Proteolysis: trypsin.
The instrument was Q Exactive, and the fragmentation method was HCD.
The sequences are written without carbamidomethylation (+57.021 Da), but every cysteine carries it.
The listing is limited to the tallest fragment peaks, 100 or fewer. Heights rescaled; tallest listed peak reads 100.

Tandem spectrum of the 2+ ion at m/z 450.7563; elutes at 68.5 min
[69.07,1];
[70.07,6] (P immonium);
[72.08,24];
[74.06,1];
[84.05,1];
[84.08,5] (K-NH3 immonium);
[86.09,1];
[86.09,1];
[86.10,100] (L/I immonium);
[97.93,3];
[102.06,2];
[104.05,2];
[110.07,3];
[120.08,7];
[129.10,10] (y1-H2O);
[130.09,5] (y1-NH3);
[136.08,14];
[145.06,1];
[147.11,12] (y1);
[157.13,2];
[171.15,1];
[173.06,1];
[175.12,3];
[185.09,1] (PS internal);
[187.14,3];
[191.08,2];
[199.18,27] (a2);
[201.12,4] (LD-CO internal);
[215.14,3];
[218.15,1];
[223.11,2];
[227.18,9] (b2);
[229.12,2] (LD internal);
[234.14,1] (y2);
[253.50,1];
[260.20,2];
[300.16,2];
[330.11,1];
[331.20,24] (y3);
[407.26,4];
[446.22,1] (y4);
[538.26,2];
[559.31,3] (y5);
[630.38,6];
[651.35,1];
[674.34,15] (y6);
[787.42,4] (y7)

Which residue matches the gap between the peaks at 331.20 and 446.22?
Gap 115.02: aspartate (D), residue mass 115.03.

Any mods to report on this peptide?
None.

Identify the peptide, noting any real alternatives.
ILDLDPSK (high)